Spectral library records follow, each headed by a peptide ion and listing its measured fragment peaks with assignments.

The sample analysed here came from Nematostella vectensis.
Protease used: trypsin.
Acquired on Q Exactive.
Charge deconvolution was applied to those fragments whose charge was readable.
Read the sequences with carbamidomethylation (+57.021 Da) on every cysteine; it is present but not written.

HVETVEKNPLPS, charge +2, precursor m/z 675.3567
101.072 | 15
102.055 | 10 (imm(E))
110.072 | 59 (imm(H))
120.081 | 8
129.102 | 65
130.086 | 9
133.043 | 4
136.076 | 9
138.066 | 7
147.113 | 15
175.119 | 21
183.149 | 12
196.144 | 8
197.129 | 9
203.103 | 100 (y2+)
209.140 | 46 (a2+)
210.025 | 7
212.103 | 4 (int. NP)
214.155 | 19
215.139 | 7
224.139 | 7
237.135 | 56 (b2+)
239.113 | 11
242.113 | 7
242.151 | 13
275.125 | 8
275.172 | 7
314.136 | 12
340.152 | 4
348.168 | 12 (b6++)
437.230 | 24
546.293 | 8
548.281 | 8 (b5-H2O+)
551.802 | 4
554.281 | 8
594.297 | 8
614.326 | 9 (b11-NH3++)
666.839 | 9 (precursor-NH3++)
667.329 | 9
695.335 | 12 (b6+)
701.348 | 7
823.425 | 8 (b7+)
865.411 | 8
866.414 | 12
911.480 | 7
919.456 | 25 (b8-H2O+)
937.461 | 9
937.472 | 10 (b8+)
1005.539 | 7
1017.499 | 22 (b9-NH3+)
1017.506 | 18
1034.531 | 35 (b9+)
1107.545 | 11
1113.571 | 8 (y10+)
1119.616 | 57 (a10+)
1130.586 | 56 (b10-NH3+)
1147.606 | 46 (b10+)
1147.617 | 28
1244.672 | 55 (b11+)
1313.652 | 16
1330.680 | 47
1348.659 | 69
1350.701 | 35
1478.759 | 11
Confidence: confident